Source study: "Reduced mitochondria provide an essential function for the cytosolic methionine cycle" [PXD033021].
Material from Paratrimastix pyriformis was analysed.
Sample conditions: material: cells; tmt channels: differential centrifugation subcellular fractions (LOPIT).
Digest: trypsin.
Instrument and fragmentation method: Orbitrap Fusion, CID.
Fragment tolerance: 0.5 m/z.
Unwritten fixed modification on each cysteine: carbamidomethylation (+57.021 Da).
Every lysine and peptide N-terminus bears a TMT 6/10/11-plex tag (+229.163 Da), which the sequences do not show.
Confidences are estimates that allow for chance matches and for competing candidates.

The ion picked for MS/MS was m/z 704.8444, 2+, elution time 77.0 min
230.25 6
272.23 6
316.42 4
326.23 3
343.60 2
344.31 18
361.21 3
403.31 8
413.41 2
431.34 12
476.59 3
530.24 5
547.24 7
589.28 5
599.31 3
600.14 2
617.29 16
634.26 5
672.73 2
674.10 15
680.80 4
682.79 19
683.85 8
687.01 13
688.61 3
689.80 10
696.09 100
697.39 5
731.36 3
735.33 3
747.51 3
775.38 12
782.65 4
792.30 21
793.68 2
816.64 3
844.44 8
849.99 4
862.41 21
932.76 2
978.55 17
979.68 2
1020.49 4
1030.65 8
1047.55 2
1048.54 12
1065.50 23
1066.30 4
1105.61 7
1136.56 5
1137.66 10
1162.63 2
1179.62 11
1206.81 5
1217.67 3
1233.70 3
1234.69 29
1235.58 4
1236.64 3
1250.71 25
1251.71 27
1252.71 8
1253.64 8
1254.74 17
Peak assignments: 316.42 is a1, 344.31 is b1, 361.21 is y3, 403.31 is a2, 413.41 is b2-H2O, 431.34 is b2, 530.24 is y4-NH3, 547.24 is y4, 589.28 is a3, 599.31 is b3-H2O, 617.29 is b3, 634.26 is y5, 674.10 is b4, 696.09 is p-H2O(2+), 735.33 is y6, 747.51 is a5, 775.38 is b5, 792.30 is y7, 844.44 is b6-H2O, 862.41 is b6, 978.55 is y8, 979.68 is y8 13C, 1020.49 is a7, 1030.65 is b7-H2O, 1047.55 is y9-H2O, 1048.54 is b7, 1065.50 is y9, 1066.30 is y9 13C, 1105.61 is b8, 1217.67 is b9-NH3, 1234.69 is b9, 1235.58 is b9 13C
Proposed peptides:
- NSWGTSWGER | 99%
Modified residues: only the fixed ones | Formula: C59[13C]4H90N17[15N]O19 | Mass error: +0.6 ppm | Intensity explained: 63% | Backbone bonds with an ion: 9 of 9 | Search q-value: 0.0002 | Protein's organism: Paratrimastix pyriformis | Stretches of unproven order: none